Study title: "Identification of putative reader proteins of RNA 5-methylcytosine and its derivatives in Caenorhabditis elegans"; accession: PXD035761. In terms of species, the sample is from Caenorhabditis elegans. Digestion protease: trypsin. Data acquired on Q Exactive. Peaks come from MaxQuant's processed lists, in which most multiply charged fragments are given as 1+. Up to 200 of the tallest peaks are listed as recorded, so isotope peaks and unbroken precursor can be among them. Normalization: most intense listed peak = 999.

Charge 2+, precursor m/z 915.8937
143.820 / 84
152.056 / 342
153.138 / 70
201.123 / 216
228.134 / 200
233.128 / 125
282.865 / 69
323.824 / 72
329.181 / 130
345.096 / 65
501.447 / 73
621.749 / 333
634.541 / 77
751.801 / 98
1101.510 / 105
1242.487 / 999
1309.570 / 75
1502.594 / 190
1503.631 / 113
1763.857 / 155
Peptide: GAVTPYPNNYGTC[+57.0215]EC[+57.0215]K
Confidence in the match: toss-up
Ion assignments: y10 = 1242.487, y10++ = 621.749, y12 = 1502.594, y12++ = 751.801, b3 = 228.134, b4 = 329.181, VT internal = 201.123